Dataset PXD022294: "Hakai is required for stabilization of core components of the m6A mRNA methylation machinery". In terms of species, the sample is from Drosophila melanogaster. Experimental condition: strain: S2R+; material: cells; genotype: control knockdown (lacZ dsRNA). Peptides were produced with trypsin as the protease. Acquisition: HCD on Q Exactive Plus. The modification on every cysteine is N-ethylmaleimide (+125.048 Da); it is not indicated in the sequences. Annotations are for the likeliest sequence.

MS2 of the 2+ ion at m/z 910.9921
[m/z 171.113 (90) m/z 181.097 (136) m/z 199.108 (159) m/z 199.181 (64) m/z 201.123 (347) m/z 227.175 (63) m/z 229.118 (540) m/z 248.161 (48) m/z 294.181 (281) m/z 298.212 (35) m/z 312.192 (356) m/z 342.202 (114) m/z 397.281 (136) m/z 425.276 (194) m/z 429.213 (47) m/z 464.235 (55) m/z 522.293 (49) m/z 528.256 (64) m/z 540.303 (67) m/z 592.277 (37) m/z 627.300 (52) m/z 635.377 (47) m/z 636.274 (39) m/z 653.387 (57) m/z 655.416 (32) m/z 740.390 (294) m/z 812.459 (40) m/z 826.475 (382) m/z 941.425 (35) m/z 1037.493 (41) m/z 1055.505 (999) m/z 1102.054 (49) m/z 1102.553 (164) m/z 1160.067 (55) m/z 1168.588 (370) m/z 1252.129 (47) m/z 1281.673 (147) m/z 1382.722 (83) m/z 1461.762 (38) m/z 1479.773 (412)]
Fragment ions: 248.161 (y2 +TK) | 464.235 (y4 +SE) | 627.300 (y5 +Y) | 740.390 (y6 +L) | 1055.505 (y8 +PW[Dioxidation]) | 528.256 (y8 2+) | 1168.588 (y9 +L) | 1281.673 (y10 +L) | 1382.722 (y11 +T) | 1479.773 (y12 +P) | 229.118 (b2 +DL) | 342.202 (b3 +L) | 540.303 (b5 +PT) | 653.387 (b6 +L) | 941.425 (y7-NH3) | 1037.493 (y8-H2O) | 1461.762 (y12-H2O) | 522.293 (b5-H2O) | 635.377 (b6-H2O) | 201.123 (a2) | 171.113 (int PT-CO) | 181.097 (int PT-H2O) | 199.108 (int PT) | 199.181 (int LL-CO) | 227.175 (int LL) | 294.181 (int LPT-H2O) | 312.192 (int LPT) | 425.276 (int LLPT) | 429.213 (int LPW[Dioxidation]) | 592.277 (int PW[Dioxidation]LY)
Suggested sequence: DLLPTLLPW[Dioxidation]LYSETK (very likely, 85%)
Mods: dioxidation on W9; Precursor mass error: +4.9 ppm; Intensity explained: 84%; Bond coverage: 10 of 14; From protein: Cullin-associated NEDD8-dissociated protein 1 (Cand1, Q9VKY2); Protein's organism: Drosophila melanogaster; Neutral mass: 1819.970 Da